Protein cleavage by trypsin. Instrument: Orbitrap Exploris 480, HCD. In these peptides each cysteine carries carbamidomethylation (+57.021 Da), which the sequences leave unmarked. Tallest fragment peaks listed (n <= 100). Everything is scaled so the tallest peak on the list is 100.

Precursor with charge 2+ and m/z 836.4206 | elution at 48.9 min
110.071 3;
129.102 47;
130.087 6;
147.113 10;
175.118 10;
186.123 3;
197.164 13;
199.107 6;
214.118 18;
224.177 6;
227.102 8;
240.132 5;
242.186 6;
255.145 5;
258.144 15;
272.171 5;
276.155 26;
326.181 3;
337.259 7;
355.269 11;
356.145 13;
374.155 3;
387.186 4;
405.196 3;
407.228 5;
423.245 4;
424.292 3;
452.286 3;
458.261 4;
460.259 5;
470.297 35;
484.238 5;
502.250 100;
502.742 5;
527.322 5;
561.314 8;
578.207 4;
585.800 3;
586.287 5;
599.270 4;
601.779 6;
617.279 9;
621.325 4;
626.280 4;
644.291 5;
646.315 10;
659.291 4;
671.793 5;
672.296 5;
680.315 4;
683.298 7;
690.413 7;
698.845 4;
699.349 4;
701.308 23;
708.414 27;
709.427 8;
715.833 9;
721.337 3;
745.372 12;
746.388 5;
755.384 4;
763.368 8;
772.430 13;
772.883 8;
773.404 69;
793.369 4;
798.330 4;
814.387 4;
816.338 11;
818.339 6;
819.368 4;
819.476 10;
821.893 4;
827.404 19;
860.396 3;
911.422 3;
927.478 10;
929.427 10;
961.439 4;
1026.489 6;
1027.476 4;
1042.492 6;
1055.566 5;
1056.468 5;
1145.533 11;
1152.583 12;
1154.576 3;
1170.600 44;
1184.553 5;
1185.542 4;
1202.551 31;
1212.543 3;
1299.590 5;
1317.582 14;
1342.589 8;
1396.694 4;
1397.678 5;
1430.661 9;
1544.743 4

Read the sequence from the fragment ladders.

At charge 2+, a precursor m/z of 836.4206 gives a neutral mass of 1670.827 Da.

y ladder, starting at 19.018 for water plus a proton, read from the C-terminus:
y1 147.113: +128.095 = K
y2 276.155: +129.042 = E
y3 405.196: +129.041 = E
y4 502.250: +97.054 = P
y5 617.279: +115.029 = D
y6 745.372: +128.093 = K
y7 860.396: +115.024 = D
y8 961.439: +101.043 = T
y10 1145.533: +184.094 = maybe P + S; order not shown
y11 1202.551: +57.018 = G
y12 1317.582: +115.031 = D
y13 1430.661: +113.079 = L/I
Intact peptide (MH+) less the final y ion: 241.17 = maybe K + L/I; order not shown

The b-ion series, read from the N-terminus, with a start of 1.007 (one proton):
b2 242.186: +241.179 = maybe K + L/I; order not shown
b3 355.269: +113.083 = L/I
b4 470.297: +115.028 = D
b5 527.322: +57.025 = G
b? 927.478: +400.156 = a gap, not read here
b? 1055.566: +128.088 = K
b? 1170.600: +115.034 = D
b? 1396.694: +226.094 = maybe E + P; order not shown
MH+ - H2O - last b ion: 257.13 = maybe A + W, or E + K, or R + T; order not shown

Together the steps give [gap 241.179]LDG[gap 184.094]TDKDPEEK, with each open stretch written as its mass. Read L as L or I.

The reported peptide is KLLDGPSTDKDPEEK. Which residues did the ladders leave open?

KL weighs 241.179, for the gap of 241.179.
PS weighs 184.085, for the gap of 184.094.
Total: 1670.836 Da calculated, 1670.827 Da from the precursor.

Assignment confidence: 99%
Peak labels:
y(1)-18 129.102
y(1)-17 130.087
y(1) 147.113
internal-PE-28 199.107
b(2)-18 224.177
internal-PE 227.102
b(2) 242.186
y(2)-18 258.144
y(2) 276.155
b(3)-18 337.259
b(3) 355.269
internal-PEE 356.145
y(3)-18 387.186
y(3) 405.196
b(4)-18 452.286
b(4) 470.297
y(4)-18 484.238
y(4) 502.250
b(5) 527.322
b(11)(2+) 585.800
y(5)-18 599.270
y(11)(2+) 601.779
y(5) 617.279
internal-PSTDKD 644.291
y(12)(2+) 659.291
b(13)(2+) 698.845
b(13)(2+)+i 699.349
y(13)(2+) 715.833
y(6) 745.372
b(14)(2+) 763.368
y(7) 860.396
b(9) 927.478
y(8) 961.439
b(10) 1055.566
y(10) 1145.533
b(11)-18 1152.583
b(11) 1170.600
y(11)-18 1184.553
y(11) 1202.551
y(12) 1317.582
b(13) 1396.694
y(13) 1430.661